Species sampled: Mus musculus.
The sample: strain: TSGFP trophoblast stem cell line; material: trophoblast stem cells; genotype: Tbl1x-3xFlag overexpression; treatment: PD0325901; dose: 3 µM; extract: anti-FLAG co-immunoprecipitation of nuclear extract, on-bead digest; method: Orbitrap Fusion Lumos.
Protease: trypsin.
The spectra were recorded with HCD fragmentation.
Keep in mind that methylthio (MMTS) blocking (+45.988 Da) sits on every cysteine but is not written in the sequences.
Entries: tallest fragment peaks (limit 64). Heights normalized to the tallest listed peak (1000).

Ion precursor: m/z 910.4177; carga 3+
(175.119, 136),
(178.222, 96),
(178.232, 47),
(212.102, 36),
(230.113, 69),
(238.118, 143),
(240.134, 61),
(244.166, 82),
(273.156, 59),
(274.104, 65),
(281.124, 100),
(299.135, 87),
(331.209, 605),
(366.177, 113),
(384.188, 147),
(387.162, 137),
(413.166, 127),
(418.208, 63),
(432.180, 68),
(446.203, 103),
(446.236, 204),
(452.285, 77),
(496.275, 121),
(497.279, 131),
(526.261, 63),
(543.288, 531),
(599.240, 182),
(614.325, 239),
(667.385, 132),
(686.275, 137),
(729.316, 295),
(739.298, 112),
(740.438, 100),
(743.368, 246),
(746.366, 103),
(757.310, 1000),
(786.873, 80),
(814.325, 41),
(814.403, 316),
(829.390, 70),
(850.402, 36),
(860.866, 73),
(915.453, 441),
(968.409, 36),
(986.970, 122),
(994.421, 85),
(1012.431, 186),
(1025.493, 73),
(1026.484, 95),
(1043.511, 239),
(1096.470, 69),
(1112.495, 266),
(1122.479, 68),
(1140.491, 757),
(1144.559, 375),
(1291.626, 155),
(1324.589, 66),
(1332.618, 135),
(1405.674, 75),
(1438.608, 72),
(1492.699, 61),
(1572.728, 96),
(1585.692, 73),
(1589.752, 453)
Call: DRDPDSAPGTQPSNFTQTAEAPN(deam)GVR
Estimated confidence: near certain
Modified residues: deamidation on N23
Formula: C112H173N35O45
Explained intensity: 82%
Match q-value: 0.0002
Protein: Histone-lysine N-methyltransferase 2A (Kmt2a, P55200)
Location: 3468-3493
Organism: Mus musculus
Identified fragments: {"175.119": "y1", "212.102": "internal TQ-H2O", "230.113": "internal TQ", "274.104": "internal DSA", "281.124": "internal PSN-H2O", "299.135": "internal PSN", "331.209": "y3", "384.188": "internal PGTQ", "387.162": "b3", "413.166": "internal EAPN(deam)", "446.203": "internal PSNF", "446.236": "y4", "526.261": "y5-NH3", "543.288": "y5", "599.240": "b5", "614.325": "y6", "686.275": "b6", "729.316": "a7", "739.298": "b7-H2O", "743.368": "y7", "757.310": "b7", "786.873": "y15-NH3^2+", "814.403": "y8", "850.402": "y16-H2O^2+", "915.453": "y9", "986.970": "y19^2+", "994.421": "b10-H2O", "1012.431": "b10", "1025.493": "y10-H2O", "1026.484": "y10-NH3", "1043.511": "y10", "1112.495": "a11", "1122.479": "b11-H2O", "1140.491": "b11", "1144.559": "y11", "1291.626": "y12", "1405.674": "y13", "1438.608": "b14", "1492.699": "y14", "1572.728": "y15-NH3", "1585.692": "b15", "1589.752": "y15"}